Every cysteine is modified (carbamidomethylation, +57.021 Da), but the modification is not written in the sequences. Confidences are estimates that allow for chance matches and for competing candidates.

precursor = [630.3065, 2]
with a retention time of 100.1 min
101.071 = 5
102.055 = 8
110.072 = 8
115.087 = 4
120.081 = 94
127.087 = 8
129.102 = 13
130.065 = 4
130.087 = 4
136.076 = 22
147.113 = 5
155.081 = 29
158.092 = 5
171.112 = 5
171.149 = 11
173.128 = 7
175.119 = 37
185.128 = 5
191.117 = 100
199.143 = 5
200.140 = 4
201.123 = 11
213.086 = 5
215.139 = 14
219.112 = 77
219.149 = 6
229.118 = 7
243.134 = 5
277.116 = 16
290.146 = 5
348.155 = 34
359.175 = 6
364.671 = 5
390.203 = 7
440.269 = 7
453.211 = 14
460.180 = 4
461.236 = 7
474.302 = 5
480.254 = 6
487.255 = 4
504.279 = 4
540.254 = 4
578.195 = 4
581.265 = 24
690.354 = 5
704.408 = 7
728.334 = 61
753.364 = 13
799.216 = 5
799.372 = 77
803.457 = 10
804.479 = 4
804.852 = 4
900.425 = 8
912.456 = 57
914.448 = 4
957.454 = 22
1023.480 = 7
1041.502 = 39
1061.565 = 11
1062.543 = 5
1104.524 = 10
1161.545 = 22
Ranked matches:
- AFELAFQYDR 0.99
Modified residues: none
Molecular formula: C59H82N14O17
Mass error: +0.2 ppm
Backbone bonds with an ion: 8 of 9
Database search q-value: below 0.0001
Protein match: D-alanine--D-alanine ligase (ddl, A0ABM5M4P5)
Location: 205-214
Taxon: Bacillus atrophaeus
Matched peaks:
101.071 = 5 "immonium Q"
102.055 = 8 "immonium E"
110.072 = 8 "unassigned"
115.087 = 4 "unassigned"
120.081 = 94 "immonium F"
127.087 = 8 "unassigned"
129.102 = 13 "unassigned"
130.065 = 4 "unassigned"
130.087 = 4 "unassigned"
136.076 = 22 "immonium Y"
147.113 = 5 "unassigned"
155.081 = 29 "unassigned"
158.092 = 5 "y(1)-NH3"
171.112 = 5 "unassigned"
171.149 = 11 "unassigned"
173.128 = 7 "unassigned"
175.119 = 37 "y(1)"
185.128 = 5 "int LA"
191.117 = 100 "a(2)"
199.143 = 5 "unassigned"
200.140 = 4 "unassigned"
201.123 = 11 "unassigned"
213.086 = 5 "unassigned"
215.139 = 14 "int EL-CO"
219.112 = 77 "b(2)"
219.149 = 6 "unassigned"
229.118 = 7 "unassigned"
243.134 = 5 "int EL"
277.116 = 16 "int FE"
290.146 = 5 "y(2)"
348.155 = 34 "b(3)"
359.175 = 6 "unassigned"
364.671 = 5 "y(5)^2"
390.203 = 7 "int FEL"
440.269 = 7 "unassigned"
453.211 = 14 "y(3)"
460.180 = 4 "unassigned"
461.236 = 7 "b(4)"
474.302 = 5 "unassigned"
480.254 = 6 "unassigned"
487.255 = 4 "unassigned"
504.279 = 4 "unassigned"
540.254 = 4 "unassigned"
578.195 = 4 "unassigned"
581.265 = 24 "y(4)"
690.354 = 5 "unassigned"
704.408 = 7 "unassigned"
728.334 = 61 "y(5)"
753.364 = 13 "unassigned"
799.216 = 5 "unassigned"
799.372 = 77 "y(6)"
803.457 = 10 "unassigned"
804.479 = 4 "unassigned"
804.852 = 4 "unassigned"
900.425 = 8 "unassigned"
912.456 = 57 "y(7)"
914.448 = 4 "unassigned"
957.454 = 22 "unassigned"
1023.480 = 7 "y(8)-H2O"
1041.502 = 39 "y(8)"
1061.565 = 11 "unassigned"
1062.543 = 5 "unassigned"
1104.524 = 10 "unassigned"
1161.545 = 22 "unassigned"

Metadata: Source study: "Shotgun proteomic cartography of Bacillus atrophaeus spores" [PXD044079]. The analysed material came from Bacillus atrophaeus ATCC 9372. Shotgun proteomics was used to catalogue the proteome of Bacillus atrophaeus spores, a biological indicator used to test decontamination procedures. Four spore protein samples were analysed. Experimental condition: strain: ATCC 9372; material: spores; extract: SDS-PAGE single band, trypsin digest. The peptides come from proteins digested with trypsin. MS instrument: Q Exactive HF.